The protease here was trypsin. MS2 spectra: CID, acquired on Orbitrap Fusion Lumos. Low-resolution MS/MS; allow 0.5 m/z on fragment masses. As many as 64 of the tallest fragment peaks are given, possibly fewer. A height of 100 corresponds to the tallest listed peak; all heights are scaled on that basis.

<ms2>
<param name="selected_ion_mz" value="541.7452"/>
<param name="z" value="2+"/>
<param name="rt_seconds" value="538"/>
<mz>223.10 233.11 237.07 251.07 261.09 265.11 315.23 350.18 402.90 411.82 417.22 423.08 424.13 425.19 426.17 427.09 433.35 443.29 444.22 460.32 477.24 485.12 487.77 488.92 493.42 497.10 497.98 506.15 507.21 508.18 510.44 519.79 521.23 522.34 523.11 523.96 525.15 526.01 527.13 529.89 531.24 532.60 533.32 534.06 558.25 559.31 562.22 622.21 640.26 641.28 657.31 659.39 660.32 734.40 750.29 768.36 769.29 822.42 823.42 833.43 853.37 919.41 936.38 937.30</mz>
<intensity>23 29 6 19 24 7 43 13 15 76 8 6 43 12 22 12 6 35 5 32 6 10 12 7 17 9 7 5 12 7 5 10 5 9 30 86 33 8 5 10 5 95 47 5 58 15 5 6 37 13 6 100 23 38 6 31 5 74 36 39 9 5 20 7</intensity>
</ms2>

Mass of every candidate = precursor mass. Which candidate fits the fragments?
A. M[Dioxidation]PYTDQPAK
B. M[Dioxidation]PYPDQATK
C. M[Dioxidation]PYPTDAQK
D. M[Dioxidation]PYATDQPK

It is A, M[Dioxidation]PYTDQPAK. The b and y ion matches total 14 for A, 10 for B, 11 for C and 8 for D.

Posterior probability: 90%
Peaks accounted for:
a2	233.11
b2	261.09
y3	315.23
y7-H2O++	402.90
y7++	411.82
b3	424.13
b3 isotope	425.19
y4	443.29
y4 isotope	444.22
y8++	460.32
b4-H2O	507.21
parent-H2O++	532.60
y5	558.25
y5 isotope	559.31
b5-H2O	622.21
b5	640.26
b5 isotope	641.28
y6	659.39
y6 isotope	660.32
b6-H2O	750.29
b6	768.36
b6 isotope	769.29
y7	822.42
y7 isotope	823.42
b8	936.38
b8 isotope	937.30